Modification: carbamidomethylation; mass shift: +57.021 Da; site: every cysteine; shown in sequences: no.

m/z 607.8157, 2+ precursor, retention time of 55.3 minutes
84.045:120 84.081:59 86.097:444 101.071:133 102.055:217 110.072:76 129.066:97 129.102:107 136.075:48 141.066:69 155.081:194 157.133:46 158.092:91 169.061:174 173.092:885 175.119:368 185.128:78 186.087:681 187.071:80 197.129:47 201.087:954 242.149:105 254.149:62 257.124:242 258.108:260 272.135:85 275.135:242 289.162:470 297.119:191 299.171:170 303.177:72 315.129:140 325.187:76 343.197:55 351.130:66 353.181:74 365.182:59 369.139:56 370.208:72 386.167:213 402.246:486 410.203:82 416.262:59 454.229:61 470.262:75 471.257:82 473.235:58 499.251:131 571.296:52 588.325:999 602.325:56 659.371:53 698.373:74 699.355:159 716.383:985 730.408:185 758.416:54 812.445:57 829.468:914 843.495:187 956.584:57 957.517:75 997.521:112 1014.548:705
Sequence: AEGQLQWLNR
Confidence in the match: almost certain, 99%
Modifications: none; Precursor error: -2.9 ppm; Organism: Homo sapiens; Precursor neutral mass: 1213.617 Da; Residues the ladder does not order: A1-E2
Fragment ions: {"y1": 175.12, "y2": 289.16, "y3": 402.25, "y4": 588.33, "y5": 716.38, "y6": 829.47, "y7": 957.52, "y8": 1014.55, "b2": 201.09, "b3": 258.11, "b4": 386.17, "b5": 499.25, "y1-NH3": 158.09, "y2-NH3": 272.14, "y4-NH3": 571.30, "y5-NH3": 699.36, "y6-NH3": 812.45, "y8-NH3": 997.52, "b4-NH3": 369.14, "a2": 173.09, "a5": 471.26, "internal EG-H2O": 169.06, "internal GQ": 186.09, "internal EG": 187.07, "internal QL": 242.15, "internal EGQ-H2O": 297.12, "internal GQL": 299.17, "internal EGQ": 315.13, "internal QLQ": 370.21, "immonium E-H2O": 84.05, "immonium L/I": 86.10, "immonium Q": 101.07, "immonium E": 102.06}

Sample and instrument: Sample origin: Homo sapiens. Sample conditions: strain: A549; material: cells; treatment: TNF-alpha; extract: FLAG-TNF receptor complex pull-down, in-gel digestion; method: SILAC labelling; fraction: 8. The fragmentation method was HCD.